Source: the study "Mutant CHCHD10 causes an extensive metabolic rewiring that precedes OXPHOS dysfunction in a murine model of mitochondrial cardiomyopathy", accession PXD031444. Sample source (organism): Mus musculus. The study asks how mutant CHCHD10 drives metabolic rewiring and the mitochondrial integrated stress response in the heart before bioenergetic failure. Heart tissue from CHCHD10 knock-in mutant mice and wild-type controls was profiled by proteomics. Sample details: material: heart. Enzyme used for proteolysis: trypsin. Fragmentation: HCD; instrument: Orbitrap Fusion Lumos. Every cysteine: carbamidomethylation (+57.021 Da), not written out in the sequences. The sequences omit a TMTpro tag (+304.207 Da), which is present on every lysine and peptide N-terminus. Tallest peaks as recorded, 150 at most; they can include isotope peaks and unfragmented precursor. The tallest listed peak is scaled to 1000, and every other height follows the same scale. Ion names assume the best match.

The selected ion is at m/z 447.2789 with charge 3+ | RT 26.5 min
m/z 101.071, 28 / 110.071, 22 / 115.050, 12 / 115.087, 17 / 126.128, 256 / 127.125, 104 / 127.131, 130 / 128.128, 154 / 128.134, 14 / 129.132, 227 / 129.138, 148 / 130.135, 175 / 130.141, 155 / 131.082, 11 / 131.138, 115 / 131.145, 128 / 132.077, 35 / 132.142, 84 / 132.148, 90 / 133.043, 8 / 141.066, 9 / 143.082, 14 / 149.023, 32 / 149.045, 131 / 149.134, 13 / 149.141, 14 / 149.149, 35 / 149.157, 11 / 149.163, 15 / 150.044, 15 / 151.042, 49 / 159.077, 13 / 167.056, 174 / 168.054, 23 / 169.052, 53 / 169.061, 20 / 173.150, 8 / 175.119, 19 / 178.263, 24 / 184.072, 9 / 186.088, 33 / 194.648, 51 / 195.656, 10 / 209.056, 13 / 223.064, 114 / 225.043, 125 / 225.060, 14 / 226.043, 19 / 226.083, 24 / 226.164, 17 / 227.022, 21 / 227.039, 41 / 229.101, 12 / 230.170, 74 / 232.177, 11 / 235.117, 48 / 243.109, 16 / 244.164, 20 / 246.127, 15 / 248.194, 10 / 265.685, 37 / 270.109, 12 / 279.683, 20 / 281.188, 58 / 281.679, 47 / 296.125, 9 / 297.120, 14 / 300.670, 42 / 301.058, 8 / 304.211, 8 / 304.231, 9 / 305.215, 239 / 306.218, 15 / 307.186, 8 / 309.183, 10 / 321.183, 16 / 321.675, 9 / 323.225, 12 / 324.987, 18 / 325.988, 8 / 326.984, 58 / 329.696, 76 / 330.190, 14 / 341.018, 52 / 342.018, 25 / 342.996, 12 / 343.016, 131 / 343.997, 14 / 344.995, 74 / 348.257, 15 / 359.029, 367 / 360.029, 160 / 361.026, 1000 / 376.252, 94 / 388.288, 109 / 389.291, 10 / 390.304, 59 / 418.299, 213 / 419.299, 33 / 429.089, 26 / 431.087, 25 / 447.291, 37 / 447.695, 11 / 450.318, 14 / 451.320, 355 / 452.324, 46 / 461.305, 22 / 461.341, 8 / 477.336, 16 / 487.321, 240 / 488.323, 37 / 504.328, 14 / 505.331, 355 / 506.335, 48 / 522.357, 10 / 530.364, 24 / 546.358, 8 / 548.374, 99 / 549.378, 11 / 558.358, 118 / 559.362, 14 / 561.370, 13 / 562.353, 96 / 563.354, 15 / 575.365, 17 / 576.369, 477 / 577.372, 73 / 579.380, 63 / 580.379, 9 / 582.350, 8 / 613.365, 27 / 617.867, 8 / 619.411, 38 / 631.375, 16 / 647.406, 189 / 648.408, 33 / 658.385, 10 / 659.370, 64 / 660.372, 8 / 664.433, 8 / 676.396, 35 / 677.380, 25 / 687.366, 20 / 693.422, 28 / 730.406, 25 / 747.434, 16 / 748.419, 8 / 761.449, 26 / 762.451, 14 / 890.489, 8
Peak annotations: 451.320 [y1 +K]; 226.164 [y1^2]; 579.380 [y2 +Q]; 693.422 [y3 +N]; 418.299 [b1 +L]; 505.331 [b2 +S]; 576.369 [b3 +A]; 647.406 [b4 +A]; 761.449 [b5 +N]; 561.370 [y2-H2O]; 562.353 [y2-NH3]; 281.679 [y2-NH3^2]; 676.396 [y3-NH3]; 747.434 [y4-NH3]; 487.321 [b2-H2O]; 558.358 [b3-H2O]; 390.304 [a1]; 477.336 [a2]; 548.374 [a3]; 619.411 [a4]; 101.071 [Q immonium]; 305.215 [intact tag]; 126.128 [reporter ion]; 127.125 [reporter ion]; 127.131 [reporter ion]; 128.128 [reporter ion]; 128.134 [reporter ion]; 129.132 [reporter ion]; 129.138 [reporter ion]; 130.135 [reporter ion]; 130.141 [reporter ion]; 131.138 [reporter ion]; 131.145 [reporter ion]; 132.142 [reporter ion]; 132.148 [reporter ion]; 306.218 [intact tag+i]; 419.299 [b1+i]; 452.324 [y1+i]; 488.323 [b2-H2O+i]; 506.335 [b2+i]; 549.378 [a3+i]; 559.362 [b3-H2O+i]; 563.354 [y2-NH3+i]; 577.372 [b3+i]; 580.379 [y2+i]; 648.408 [b4+i]; 762.451 [b5+i]
Putative peptide: LSAANQK, 95%
Modifications: only the fixed ones
Elemental formula: C46[13C]14H104N12[15N]4O17
Precursor mass error: +2.4 ppm
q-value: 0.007
Order taken from the database: none